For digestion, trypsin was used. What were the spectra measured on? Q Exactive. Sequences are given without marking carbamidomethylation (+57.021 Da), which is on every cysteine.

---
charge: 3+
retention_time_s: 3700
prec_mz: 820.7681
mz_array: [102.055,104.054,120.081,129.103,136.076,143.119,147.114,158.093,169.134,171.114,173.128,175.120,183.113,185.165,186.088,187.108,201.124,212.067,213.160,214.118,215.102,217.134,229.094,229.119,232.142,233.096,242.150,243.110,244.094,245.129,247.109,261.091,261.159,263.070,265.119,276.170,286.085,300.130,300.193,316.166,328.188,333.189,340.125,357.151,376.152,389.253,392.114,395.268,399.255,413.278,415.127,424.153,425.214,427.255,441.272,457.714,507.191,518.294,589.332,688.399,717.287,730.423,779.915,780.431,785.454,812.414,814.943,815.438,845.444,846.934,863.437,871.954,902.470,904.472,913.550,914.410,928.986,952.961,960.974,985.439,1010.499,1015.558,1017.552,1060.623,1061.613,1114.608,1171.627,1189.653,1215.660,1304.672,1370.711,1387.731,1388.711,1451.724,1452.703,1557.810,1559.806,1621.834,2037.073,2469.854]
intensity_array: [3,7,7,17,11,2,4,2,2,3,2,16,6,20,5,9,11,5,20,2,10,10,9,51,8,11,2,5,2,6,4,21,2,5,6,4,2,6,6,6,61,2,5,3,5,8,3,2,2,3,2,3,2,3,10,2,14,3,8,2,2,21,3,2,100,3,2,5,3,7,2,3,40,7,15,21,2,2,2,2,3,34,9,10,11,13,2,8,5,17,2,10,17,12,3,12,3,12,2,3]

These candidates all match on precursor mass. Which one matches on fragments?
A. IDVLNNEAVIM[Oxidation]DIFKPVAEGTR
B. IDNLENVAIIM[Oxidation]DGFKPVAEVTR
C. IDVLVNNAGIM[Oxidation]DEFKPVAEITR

C, which is IDVLVNNAGIM[Oxidation]DEFKPVAEITR. Series b and y, matched ions: 7 for A, 4 for B and 19 for C.

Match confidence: 99%
Fragment annotation:
175.120,y1
276.170,y2
389.253,y3
518.294,y4
589.332,y5
688.399,y6
785.454,y7
913.550,y8
1060.623,y9
1189.653,y10
1304.672,y11
1451.724,y12
1621.834,y14
846.934,y15 2+
960.974,y17 2+
1010.499,y18 2+
229.119,b2
328.188,b3
441.272,b4
158.093,y1-NH3
1387.731,y12-CH4SO
814.943,y15-CH4SO 2+
928.986,y17-CH4SO 2+
201.124,a2
300.193,a3
413.278,a4
143.119,internal GI-CO
171.114,internal GI
185.165,internal VL-CO
186.088,internal NA
187.108,internal DV-CO
213.160,internal VL
214.118,internal VN
215.102,internal DV
229.094,internal NN
242.150,internal AGI
243.110,internal NAG
263.070,internal M[Oxidation]D
300.130,internal NNA
357.151,internal NNAG
376.152,internal IM[Oxidation]D
392.114,internal M[Oxidation]DE
427.255,internal DVLV
102.055,imm E
104.054,imm M
120.081,imm F
Probably mixed in: MEYTVIGDAVNLASR (2+), giving b2 261.091, y3 333.189, b3 424.153, y7 730.423, y8 845.444, y9 902.470, y10 1015.558